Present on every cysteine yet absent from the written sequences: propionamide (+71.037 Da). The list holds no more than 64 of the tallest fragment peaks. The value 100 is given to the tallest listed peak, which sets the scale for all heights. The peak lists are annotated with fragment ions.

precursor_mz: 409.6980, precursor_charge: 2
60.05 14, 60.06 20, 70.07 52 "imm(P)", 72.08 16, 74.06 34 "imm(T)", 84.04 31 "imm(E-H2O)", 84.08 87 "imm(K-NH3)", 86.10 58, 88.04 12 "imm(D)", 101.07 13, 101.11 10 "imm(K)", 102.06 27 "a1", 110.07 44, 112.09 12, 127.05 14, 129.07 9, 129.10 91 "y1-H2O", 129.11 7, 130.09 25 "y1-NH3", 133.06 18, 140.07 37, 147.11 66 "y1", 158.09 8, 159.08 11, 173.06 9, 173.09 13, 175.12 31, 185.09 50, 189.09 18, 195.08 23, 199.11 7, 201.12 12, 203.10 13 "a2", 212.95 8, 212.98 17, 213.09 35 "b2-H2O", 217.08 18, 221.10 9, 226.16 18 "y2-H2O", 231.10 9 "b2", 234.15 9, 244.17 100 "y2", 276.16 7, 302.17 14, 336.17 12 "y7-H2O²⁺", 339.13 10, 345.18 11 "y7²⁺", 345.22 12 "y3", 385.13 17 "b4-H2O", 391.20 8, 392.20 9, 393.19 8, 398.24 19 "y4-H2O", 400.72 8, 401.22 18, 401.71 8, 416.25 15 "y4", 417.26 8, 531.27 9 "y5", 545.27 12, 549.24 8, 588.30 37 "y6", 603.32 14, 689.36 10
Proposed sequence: ETGDATPK
Assignment confidence: 99%
Modified residues: none; Formula: C33H55N9O15; Mass error: -0.4 ppm; Matched intensity: 53%; Cleavages seen: 7 of 7; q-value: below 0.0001; From protein: A-kinase anchoring protein 12 (AKAP12, A0A3Q1MSB2); Position in protein: 210-217; Organism: Bos taurus; Measured neutral mass: 817.381 Da; Stretches of unproven order: none

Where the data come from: Material from Bos taurus was analysed. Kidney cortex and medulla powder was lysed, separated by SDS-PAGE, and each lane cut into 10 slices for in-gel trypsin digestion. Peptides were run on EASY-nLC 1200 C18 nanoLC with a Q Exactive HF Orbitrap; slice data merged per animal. Sample details: strain: German Holstein; material: kidney cortex and medulla; medium: total mixed ration, 15% crude protein. Protein cleavage by trypsin. Instrument of acquisition: Q Exactive HF.